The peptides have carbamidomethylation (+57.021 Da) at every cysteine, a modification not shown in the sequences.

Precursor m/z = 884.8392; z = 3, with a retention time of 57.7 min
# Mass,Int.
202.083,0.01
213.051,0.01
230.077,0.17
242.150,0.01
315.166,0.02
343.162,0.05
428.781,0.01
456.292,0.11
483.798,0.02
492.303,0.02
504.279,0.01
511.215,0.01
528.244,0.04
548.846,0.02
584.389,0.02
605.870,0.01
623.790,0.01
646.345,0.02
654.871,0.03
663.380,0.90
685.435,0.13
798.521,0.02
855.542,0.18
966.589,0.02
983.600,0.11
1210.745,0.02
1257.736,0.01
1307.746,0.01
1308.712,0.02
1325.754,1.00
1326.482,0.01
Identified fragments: nothing assigned
Possible sequences: unidentified
Observed mass: 2651.496 Da

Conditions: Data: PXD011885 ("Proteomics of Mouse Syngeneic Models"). The sample was taken from Mus musculus. Experimental condition: strain: LLCsr; tumor type: lung cancer; extract: membrane-enriched fraction. Proteins were digested with trypsin. The mass spectrometer used was Q Exactive, with HCD as the fragmentation method.